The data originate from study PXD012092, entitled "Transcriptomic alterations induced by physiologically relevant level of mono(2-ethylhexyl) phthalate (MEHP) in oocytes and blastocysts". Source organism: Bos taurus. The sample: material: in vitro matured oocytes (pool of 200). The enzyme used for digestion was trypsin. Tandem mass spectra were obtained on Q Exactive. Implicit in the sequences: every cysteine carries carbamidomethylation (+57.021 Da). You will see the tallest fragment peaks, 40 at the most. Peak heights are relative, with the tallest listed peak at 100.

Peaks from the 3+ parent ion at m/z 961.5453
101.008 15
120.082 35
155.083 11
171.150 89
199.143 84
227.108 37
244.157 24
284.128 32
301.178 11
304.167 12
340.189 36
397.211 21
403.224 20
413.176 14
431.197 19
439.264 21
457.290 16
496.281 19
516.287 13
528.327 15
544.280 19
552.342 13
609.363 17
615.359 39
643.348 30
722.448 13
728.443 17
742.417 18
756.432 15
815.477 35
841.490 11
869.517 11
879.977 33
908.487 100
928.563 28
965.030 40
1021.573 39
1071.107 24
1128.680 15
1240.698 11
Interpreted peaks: 457.290 is y4, 528.327 is y5, 615.359 is y6, 728.443 is y7, 815.477 is y8, 928.563 is y9, 1128.680 is y11, 879.977 is y16++, 908.487 is y17++, 965.030 is y18++, 1021.573 is y19++, 1071.107 is y20++, 1240.698 is y23++, 199.143 is b2, 742.417 is b7, 841.490 is b8, 171.150 is a2, 155.083 is int. GP, 284.128 is int. GPE, 304.167 is int. VFG, 340.189 is int. PEL, 397.211 is int. GPEL, 431.197 is int. FGPE, 552.342 is int. PELVL, 120.082 is F immonium
Leading candidate: VVFGPELVLLGPEEQFTVLSLSAGRPK 99%
Molecular formula: C134H216N32O38; Monoisotopic mass: 2881.5953 Da; Precursor error: +6.5 ppm; Explained intensity: 74%